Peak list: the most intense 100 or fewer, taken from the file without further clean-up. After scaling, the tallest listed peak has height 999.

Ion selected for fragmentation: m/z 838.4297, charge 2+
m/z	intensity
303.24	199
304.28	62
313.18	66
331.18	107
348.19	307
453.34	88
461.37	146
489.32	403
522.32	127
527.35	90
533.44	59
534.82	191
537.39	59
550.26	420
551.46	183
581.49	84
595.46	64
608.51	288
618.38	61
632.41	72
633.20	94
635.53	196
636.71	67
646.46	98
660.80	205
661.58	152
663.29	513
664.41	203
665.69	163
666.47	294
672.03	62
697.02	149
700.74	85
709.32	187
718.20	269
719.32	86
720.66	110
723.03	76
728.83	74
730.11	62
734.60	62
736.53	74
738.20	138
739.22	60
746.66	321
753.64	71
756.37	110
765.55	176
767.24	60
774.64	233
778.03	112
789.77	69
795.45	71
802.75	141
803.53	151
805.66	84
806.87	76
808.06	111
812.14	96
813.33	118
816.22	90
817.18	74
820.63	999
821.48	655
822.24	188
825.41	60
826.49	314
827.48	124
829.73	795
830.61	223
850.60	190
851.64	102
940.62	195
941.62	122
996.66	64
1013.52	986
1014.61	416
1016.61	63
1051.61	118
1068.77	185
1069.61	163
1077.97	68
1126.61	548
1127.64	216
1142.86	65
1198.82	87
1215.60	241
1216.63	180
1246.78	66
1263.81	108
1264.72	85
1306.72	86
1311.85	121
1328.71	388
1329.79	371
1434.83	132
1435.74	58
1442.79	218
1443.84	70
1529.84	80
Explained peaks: 331.18 (y3-17) | 348.19 (y3) | 461.37 (y4) | 522.32 (a5) | 534.82 (b9^2+) | 550.26 (b5) | 608.51 (b10^2+ or y5) | 632.41 (y10^2+) | 663.29 (b6) | 664.41 (b6 M+1) | 736.53 (y6) | 765.55 (b13^2+ or y13-18^2+) | 774.64 (y13^2+) | 826.49 (b7) | 827.48 (b7 M+1) | 829.73 (precursor-18^2+) | 850.60 (y7) | 851.64 (y7 M+1) | 940.62 (b8) | 941.62 (b8 M+1) | 1013.52 (y8) | 1014.61 (y8 M+1) | 1051.61 (b9-17) | 1126.61 (y9) | 1127.64 (y9 M+1) | 1215.60 (b10) | 1216.63 (b10 M+1) | 1246.78 (y10-17) | 1263.81 (y10) | 1264.72 (y10 M+1) | 1328.71 (b11) | 1329.79 (b11 M+1) | 1434.83 (y12) | 1435.74 (y12 M+1) | 1442.79 (b12) | 1443.84 (b12 M+1) | 1529.84 (b13 or y13-18)
Suggested sequence: (+57.02)-ALGNHIYNQFINSK (60%); alternatively ALGNH(+57.02)IYNQFINSK (10%)
Precursor neutral mass: 1674.845 Da

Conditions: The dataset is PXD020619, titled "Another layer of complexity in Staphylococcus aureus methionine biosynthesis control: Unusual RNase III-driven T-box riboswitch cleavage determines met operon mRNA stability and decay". Taxonomy: Staphylococcus aureus subsp. aureus str. Newman. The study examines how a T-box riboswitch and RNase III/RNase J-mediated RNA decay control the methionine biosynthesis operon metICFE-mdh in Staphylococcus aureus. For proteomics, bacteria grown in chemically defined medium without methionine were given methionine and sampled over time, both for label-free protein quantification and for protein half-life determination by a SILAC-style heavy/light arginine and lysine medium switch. Proteolysis: trypsin. Frag. method: CID. Fragments were measured at unit resolution, so match them within 0.5 m/z.